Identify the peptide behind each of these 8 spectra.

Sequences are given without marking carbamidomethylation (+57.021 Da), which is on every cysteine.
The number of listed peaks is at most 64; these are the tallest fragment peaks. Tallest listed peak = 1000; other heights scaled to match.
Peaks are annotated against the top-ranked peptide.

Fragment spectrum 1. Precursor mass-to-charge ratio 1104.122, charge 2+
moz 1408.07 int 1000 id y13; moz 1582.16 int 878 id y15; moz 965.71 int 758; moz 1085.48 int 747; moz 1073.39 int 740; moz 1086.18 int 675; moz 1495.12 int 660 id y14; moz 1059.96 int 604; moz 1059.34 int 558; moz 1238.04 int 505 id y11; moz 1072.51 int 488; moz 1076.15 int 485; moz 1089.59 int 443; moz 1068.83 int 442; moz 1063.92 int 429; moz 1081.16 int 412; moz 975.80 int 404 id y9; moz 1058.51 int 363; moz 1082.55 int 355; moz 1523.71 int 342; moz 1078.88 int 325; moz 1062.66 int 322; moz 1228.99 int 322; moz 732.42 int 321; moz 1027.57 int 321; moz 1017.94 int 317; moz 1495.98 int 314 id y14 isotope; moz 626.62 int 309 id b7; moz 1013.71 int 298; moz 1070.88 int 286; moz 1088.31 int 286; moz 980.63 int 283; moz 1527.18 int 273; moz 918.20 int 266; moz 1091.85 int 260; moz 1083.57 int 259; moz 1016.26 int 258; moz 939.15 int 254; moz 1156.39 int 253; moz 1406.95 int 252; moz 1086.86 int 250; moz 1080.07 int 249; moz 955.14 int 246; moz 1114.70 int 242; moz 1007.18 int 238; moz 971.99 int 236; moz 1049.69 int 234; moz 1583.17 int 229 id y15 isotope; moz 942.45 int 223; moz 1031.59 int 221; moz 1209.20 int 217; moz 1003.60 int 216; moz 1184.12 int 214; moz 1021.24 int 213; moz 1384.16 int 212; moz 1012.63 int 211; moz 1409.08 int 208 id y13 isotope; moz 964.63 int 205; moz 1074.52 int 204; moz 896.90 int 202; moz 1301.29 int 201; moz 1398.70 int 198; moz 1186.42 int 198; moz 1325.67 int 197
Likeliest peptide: IITAAGVSSGIDM(+15.99)ALYLAALLK
Match confidence: 90%
Modifications: oxidation on M13
Formula: C100H171N23O30S
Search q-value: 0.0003
Residues the ladder does not order: I1-V7, G10-I11, D12-M13, A14-K22

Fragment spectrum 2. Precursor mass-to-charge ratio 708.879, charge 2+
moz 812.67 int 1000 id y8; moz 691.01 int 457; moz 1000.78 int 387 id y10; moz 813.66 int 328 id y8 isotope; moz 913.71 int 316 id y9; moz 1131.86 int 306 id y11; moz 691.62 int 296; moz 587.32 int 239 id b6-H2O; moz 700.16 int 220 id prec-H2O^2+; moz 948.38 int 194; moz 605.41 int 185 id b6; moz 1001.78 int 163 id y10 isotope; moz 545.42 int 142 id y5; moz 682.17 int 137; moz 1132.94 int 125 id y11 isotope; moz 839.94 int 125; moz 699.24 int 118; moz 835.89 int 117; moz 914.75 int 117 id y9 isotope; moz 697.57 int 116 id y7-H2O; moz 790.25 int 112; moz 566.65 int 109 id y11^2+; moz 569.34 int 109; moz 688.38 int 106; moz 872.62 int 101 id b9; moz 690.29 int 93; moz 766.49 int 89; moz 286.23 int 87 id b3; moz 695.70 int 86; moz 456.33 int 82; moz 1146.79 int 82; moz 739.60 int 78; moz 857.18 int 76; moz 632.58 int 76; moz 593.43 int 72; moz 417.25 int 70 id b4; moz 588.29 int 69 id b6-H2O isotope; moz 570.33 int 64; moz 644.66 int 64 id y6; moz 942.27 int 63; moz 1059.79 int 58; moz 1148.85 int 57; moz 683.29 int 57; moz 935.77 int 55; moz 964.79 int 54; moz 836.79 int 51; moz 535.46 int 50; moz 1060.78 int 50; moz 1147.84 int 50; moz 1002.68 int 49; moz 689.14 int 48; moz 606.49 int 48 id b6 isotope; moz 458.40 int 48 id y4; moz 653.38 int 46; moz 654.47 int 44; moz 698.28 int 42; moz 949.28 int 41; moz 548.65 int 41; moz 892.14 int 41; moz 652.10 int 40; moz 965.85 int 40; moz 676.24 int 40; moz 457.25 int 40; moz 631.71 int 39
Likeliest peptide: DGIMSTPAVSAVIR
Match confidence: 99%
Modifications: none
Formula: C60H105N17O20S
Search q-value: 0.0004
Residues the ladder does not order: D1-I3, P7-A8, A11-R14

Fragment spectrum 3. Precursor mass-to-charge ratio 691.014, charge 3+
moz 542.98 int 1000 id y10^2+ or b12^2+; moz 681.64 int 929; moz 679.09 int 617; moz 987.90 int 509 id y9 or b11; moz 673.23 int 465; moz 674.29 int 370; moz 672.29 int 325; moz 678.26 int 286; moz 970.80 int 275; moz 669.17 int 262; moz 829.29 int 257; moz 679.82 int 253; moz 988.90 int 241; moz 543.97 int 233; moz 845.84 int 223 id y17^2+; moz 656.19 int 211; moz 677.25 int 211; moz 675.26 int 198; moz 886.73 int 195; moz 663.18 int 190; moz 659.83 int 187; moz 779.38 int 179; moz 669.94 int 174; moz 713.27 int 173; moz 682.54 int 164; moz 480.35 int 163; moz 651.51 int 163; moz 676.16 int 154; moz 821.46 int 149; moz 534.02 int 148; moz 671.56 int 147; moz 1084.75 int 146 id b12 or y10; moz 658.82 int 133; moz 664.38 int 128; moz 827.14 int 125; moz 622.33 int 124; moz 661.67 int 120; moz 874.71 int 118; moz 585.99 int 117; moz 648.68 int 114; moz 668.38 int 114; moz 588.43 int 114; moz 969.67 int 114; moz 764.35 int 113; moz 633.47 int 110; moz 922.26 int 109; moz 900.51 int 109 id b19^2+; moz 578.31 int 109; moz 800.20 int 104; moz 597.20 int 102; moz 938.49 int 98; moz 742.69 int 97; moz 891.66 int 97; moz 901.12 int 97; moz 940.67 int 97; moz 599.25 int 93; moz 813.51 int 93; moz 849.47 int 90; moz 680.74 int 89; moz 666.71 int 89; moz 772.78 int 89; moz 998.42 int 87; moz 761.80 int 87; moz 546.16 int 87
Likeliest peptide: INGPPPPSGGLPGTENADQPR
Match confidence: 90%
Modifications: none
Formula: C88H139N27O31
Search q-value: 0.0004
Protein match: Oxygen-evolving enhancer protein 3 (SELMODRAFT_106248, D8S1M9)
Residues the ladder does not order: I1-P4, P5-Q19, P20-R21

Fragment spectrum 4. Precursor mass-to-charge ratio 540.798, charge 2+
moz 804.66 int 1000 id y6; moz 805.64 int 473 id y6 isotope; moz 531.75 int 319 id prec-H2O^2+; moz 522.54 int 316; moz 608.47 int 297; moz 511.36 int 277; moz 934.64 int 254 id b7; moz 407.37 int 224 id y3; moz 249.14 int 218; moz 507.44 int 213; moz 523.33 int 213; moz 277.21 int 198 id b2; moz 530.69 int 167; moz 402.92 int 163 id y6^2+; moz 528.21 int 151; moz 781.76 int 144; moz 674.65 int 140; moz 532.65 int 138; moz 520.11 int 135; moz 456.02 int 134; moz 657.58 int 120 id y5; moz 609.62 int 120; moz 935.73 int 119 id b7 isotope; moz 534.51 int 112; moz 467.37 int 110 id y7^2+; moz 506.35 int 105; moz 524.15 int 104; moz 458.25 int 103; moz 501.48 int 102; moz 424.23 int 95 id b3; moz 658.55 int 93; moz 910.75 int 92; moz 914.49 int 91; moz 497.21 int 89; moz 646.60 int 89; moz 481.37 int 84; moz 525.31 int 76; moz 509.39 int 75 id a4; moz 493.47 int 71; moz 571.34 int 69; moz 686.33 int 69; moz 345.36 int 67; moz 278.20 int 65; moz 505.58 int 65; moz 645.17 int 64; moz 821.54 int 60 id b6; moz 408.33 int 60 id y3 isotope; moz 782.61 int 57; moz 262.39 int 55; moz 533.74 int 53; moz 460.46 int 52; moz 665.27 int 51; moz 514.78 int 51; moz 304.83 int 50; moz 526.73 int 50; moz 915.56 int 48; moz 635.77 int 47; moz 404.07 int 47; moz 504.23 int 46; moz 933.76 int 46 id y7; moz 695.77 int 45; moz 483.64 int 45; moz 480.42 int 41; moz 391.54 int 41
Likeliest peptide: FEFLHFLK
Match confidence: 98%
Modifications: none
Formula: C56H77N11O11
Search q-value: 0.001
Residues the ladder does not order: L4-H5

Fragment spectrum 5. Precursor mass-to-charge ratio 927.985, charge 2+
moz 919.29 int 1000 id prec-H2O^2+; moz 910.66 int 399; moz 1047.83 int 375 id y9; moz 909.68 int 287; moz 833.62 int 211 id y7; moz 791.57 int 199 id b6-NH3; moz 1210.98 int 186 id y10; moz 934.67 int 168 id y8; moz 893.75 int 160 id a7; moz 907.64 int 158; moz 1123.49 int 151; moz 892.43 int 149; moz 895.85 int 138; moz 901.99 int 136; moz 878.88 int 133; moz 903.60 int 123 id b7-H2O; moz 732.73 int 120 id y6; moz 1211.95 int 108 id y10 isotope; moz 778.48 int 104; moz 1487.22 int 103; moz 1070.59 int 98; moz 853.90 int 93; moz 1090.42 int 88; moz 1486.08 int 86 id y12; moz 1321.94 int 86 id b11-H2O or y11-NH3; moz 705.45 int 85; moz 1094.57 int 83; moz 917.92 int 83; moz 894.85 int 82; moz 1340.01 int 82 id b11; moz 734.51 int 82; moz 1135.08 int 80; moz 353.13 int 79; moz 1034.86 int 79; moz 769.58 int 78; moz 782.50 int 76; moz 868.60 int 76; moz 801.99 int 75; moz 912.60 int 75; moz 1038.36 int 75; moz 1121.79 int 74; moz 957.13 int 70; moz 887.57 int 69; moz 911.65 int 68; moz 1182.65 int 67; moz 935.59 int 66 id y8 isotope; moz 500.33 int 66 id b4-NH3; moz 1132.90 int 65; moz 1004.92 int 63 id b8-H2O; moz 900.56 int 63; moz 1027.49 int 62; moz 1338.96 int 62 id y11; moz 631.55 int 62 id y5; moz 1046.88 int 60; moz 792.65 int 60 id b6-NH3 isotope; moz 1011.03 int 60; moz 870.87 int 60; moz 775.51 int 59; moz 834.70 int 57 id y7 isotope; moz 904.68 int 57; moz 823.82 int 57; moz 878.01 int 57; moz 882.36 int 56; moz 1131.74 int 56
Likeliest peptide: QQIFQYLTTTDDILR
Match confidence: 99%
Modifications: none
Formula: C83H131N21O27
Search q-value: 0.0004
Residues the ladder does not order: Q1-I3, D12-R15

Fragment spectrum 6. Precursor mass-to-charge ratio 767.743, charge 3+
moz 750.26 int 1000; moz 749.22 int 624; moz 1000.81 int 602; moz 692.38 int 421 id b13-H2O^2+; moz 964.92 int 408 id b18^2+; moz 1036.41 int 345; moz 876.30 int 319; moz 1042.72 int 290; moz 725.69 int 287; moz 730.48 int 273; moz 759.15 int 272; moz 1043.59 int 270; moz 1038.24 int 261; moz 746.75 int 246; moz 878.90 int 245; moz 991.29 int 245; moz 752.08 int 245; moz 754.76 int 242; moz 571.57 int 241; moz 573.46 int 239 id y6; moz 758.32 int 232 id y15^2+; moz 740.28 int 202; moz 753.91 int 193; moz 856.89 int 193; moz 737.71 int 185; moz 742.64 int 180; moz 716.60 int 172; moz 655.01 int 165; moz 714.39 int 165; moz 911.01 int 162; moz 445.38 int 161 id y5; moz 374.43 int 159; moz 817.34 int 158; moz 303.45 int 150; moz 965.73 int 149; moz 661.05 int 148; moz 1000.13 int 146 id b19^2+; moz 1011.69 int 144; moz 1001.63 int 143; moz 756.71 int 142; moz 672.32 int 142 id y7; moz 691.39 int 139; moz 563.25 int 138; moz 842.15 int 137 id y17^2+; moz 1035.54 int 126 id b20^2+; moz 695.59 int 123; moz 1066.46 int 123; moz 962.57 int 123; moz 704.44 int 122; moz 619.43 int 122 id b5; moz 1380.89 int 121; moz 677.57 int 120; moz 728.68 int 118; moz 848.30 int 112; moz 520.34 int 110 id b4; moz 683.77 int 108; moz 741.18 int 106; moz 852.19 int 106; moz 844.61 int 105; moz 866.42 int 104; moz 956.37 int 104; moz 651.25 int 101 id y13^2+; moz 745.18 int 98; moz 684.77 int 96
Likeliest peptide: QLDYVPATISALEEVVQAAAGR
Match confidence: 99%
Modifications: none
Formula: C101H165N27O34
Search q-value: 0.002
Protein match: (S)-2-hydroxy-acid oxidase (SELMODRAFT_266585, D8QNN2)
Residues the ladder does not order: Q1-Y4, P6-A7, T8-I9, S10-V15, G21-R22

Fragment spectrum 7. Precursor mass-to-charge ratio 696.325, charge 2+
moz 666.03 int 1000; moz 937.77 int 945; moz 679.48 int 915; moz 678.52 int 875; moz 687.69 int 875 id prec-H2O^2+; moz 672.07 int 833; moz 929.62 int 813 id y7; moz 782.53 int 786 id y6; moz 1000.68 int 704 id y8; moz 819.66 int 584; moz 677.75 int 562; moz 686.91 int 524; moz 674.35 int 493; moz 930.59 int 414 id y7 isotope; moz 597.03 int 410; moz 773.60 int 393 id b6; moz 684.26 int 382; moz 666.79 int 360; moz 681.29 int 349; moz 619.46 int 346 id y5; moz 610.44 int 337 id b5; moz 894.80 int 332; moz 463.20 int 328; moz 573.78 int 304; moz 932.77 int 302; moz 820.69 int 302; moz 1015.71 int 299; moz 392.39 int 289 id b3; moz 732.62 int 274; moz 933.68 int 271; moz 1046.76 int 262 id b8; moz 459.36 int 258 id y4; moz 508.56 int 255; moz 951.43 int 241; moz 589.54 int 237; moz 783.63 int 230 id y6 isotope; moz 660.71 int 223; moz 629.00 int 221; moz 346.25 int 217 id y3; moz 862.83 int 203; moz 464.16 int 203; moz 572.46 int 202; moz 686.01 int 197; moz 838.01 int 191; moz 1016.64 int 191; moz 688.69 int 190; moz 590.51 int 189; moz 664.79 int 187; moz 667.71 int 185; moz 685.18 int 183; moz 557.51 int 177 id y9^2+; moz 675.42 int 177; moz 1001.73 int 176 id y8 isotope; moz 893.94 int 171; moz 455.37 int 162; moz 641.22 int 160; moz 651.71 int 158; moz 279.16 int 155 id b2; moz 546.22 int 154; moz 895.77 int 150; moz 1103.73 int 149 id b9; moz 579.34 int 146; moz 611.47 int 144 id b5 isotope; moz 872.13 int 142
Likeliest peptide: DYLAFYCLGNR
Match confidence: 99%
Modifications: only the fixed ones
Formula: C63H90N16O18S
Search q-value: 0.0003
Residues the ladder does not order: D1-Y2, N10-R11

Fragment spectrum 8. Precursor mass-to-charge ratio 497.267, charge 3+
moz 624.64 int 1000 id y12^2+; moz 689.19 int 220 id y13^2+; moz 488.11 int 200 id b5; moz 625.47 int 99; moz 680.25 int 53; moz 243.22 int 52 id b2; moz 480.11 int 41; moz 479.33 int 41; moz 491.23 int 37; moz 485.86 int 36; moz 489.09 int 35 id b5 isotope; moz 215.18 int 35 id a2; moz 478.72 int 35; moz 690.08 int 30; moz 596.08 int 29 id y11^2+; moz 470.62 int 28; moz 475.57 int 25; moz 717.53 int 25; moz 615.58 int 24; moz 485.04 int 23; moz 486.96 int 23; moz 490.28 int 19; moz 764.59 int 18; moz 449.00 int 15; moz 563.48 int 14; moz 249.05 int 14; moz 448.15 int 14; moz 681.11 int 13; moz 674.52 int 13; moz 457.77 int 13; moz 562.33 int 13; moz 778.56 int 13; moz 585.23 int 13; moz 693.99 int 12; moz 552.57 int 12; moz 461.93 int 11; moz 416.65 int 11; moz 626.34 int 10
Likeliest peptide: LEGSTVQQAVSDKK
Match confidence: 90%
Modifications: none
Formula: C62H108N18O24
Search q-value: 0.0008
Residues the ladder does not order: S4-T5, V6-K14

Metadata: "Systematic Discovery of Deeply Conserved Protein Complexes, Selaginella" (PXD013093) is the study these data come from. The biological material was derived from Selaginella moellendorffii. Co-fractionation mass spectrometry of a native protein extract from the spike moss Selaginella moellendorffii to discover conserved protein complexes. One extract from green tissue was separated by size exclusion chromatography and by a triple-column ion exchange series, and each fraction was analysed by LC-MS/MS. Protease used: trypsin. The spectra were recorded on Orbitrap Fusion Lumos. Fragment masses are of low resolution, good to about 0.5 m/z.